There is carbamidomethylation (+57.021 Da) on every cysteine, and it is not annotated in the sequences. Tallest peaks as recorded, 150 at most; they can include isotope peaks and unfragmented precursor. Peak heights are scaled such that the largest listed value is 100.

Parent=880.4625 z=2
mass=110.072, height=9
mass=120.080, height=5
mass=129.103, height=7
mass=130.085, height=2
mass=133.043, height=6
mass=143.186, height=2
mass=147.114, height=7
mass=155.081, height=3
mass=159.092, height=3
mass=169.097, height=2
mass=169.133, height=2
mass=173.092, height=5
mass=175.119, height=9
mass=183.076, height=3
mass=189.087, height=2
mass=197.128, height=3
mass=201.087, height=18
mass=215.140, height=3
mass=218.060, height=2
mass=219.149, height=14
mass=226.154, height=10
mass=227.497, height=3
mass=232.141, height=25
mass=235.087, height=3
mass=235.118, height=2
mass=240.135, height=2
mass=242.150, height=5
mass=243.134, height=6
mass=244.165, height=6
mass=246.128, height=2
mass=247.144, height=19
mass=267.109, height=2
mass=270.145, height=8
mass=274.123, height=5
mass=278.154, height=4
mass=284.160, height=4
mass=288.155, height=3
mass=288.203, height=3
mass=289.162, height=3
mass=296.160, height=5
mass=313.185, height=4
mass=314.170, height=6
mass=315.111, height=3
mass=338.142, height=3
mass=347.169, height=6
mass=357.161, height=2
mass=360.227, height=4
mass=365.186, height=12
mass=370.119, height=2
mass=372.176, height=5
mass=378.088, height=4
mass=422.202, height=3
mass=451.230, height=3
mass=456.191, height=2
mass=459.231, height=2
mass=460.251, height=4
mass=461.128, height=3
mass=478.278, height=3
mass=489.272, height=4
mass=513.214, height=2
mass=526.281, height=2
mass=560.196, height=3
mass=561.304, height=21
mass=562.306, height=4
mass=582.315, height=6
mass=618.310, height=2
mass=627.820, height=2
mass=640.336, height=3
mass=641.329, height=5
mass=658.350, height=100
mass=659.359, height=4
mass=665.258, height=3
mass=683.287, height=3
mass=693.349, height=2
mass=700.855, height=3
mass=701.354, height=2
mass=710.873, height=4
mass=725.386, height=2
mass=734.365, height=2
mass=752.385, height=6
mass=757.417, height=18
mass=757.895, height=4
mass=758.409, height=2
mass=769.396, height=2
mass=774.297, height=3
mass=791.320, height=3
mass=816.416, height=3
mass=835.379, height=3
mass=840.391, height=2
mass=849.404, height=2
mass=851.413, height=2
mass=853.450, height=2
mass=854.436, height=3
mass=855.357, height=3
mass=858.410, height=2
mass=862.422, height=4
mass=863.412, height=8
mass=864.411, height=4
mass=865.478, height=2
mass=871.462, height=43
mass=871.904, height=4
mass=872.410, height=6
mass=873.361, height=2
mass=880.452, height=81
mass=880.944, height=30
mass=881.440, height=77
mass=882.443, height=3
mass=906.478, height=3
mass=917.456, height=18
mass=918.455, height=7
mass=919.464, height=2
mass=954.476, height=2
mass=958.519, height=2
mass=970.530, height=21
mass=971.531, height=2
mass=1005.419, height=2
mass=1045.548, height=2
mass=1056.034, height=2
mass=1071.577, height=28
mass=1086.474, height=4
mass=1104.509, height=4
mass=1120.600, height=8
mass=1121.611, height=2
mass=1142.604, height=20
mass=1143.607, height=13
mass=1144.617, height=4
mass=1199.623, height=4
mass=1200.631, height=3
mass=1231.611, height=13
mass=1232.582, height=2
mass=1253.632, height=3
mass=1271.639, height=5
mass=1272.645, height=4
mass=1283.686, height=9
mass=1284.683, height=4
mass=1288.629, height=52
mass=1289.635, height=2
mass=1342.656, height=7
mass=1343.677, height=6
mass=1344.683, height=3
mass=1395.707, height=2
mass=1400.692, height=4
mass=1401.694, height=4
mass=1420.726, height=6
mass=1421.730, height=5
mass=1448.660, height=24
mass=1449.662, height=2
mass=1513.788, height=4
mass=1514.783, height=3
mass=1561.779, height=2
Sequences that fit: {"FVIEEPKPCVPVSMK": "high, 99%"}
PTMs: only the fixed ones | Molecular formula: C80H130N18O22S2 | Calculated monoisotopic mass: 1758.9049 Da | Precursor mass error: +3.2 ppm | Intensity explained: 25% | Backbone bonds with an ion: 10 of 14 | Neutral mass: 1758.910 Da
Fragment annotation: 147.11 = y1 | 278.15 = y2 | 365.19 = y3 | 561.30 = y5 | 917.46 = y8 | 459.23 = y8++ | 1045.55 = y9 | 1142.60 = y10 | 1271.64 = y11 | 1400.69 = y12 | 700.86 = y12++ | 1513.79 = y13 | 247.14 = b2 | 360.23 = b3 | 489.27 = b4 | 618.31 = b5 | 1199.62 = b10 | 1395.71 = b12 | 129.10 = y1-H2O | 130.09 = y1-NH3 | 347.17 = y3-H2O | 1253.63 = y11-H2O | 627.82 = y11-NH3++ | 640.34 = b11-NH3++ | 219.15 = a2 | 871.46 = prec-H2O++ | 284.16 = internal PVS | 357.16 = internal PCV | 372.18 = internal IEE | 120.08 = Imm-F | 133.04 = Imm-C(cam) | 562.31 = y5 M+1 | 701.35 = y12++ M+1 | 918.46 = y8 M+1 | 919.46 = y8 M+2 | 1143.61 = y10 M+1 | 1144.62 = y10 M+2 | 1200.63 = b10 M+1 | 1272.65 = y11 M+1 | 1401.69 = y12 M+1 | 1514.78 = y13 M+1
Probably co-isolated: EALCGCTVNVPTLDGR (2+), giving 175.12 = y1 | 201.09 = b2 | 232.14 = y2 | 314.17 = b3 | 460.25 = y4 | 658.35 = y6 | 757.42 = y7 | 970.53 = y9 | 1005.42 = b9 | 1071.58 = y10 | 1231.61 = y11 | 1288.63 = y12 | 1448.66 = y13

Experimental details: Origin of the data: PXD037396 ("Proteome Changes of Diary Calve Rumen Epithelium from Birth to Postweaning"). Sampled organism(s): Bos taurus. Sample conditions: strain: Holstein; material: rumen epithelium. Cleavage enzyme: trypsin. Mass spectrometer Q Exactive HF, fragmentation HCD.